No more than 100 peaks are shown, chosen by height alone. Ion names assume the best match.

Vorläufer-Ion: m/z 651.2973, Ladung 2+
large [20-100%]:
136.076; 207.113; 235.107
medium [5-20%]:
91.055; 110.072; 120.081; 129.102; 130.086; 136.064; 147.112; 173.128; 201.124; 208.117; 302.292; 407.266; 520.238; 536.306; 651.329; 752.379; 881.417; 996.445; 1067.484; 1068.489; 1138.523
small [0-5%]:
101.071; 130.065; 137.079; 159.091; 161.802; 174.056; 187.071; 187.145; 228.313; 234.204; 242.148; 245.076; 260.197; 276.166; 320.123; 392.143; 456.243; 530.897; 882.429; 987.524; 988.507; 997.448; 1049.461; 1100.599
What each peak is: y1 +K 147.11; y2 +L 260.20; y3 +F 407.27; y4 +E 536.31; y6 +TD 752.38; y7 +E 881.42; y8 +D 996.45; y9 +A 1067.48; y10 +A 1138.52; b2 +YA 235.11; y1-H2O 129.10; y1-NH3 130.09; a2 207.11; internal-AD 187.07; internal-DE 245.08; internal-DEF 392.14; imm. F 120.08; imm. Y 136.08; imm. Y M+1 137.08; a2 M+1 208.12; y8 M+1 997.45; y9 M+1 1068.49
Peptide candidates: {"YAADETDEFLK": "confident, 99%"}
Modifications: none
Theoretical neutral mass: 1300.5823 Da
Mass error: -1.7 ppm
Explained intensity: 70%
Order not fixed by the main ion series: T6-D7

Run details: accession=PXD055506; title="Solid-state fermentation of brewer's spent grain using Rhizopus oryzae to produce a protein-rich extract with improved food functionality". Organisms in this study: Hordeum vulgare and Rhizopus arrhizus. Brewer's spent grain, a brewing side stream, was fermented in solid state with the edible fungus Rhizopus oryzae to make a protein-rich extract for food use. Proteomics characterised the protein composition of raw and fermented spent grain and of protein extracts made from fermented and non-fermented grain, including different fermentation times. Proteins extracted in iST PreOmics Lyse buffer with focused ultrasonication, digested with the iST PreOmics kit; LC-MS/MS on a Q Exactive HF. Sample conditions: treatment: solid-state fermentation with Rhizopus oryzae; material: brewer's spent grain. Proteins were proteolysed with trypsin. Precursors were fragmented using HCD; instrument: Q Exactive HF.